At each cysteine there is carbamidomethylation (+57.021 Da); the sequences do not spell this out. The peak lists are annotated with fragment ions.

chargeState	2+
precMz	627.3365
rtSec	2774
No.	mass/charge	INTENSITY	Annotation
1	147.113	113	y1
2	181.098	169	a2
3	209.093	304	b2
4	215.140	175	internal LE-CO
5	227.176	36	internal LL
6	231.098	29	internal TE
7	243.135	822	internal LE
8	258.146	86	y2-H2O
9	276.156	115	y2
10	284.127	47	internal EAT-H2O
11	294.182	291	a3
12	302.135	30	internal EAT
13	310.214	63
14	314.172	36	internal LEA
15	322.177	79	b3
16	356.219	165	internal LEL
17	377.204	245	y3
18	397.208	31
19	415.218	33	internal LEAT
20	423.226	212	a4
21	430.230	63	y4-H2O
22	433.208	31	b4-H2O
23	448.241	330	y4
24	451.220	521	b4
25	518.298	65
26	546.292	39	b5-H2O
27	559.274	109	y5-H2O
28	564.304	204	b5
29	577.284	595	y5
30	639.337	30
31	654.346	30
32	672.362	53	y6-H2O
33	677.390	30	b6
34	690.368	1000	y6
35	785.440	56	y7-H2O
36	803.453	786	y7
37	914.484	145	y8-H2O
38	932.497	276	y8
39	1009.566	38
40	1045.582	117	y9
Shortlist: {"(pyro)-QPLELLEATEK": "very strong, 99%"}
PTMs: cyclisation to pyroglutamate on the N-terminus
Formula: C56H92N12O20
Calculated mass: 1252.6551 Da
Matched intensity: 97%
Bonds covered: 9 of 10
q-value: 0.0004
Precursor neutral mass: 1252.658 Da
Order not fixed by the main ion series: Q1-P2

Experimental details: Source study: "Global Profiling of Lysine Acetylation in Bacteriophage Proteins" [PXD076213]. Cleavage enzyme: trypsin. Recorded with HCD fragmentation (instrument: Q Exactive HF).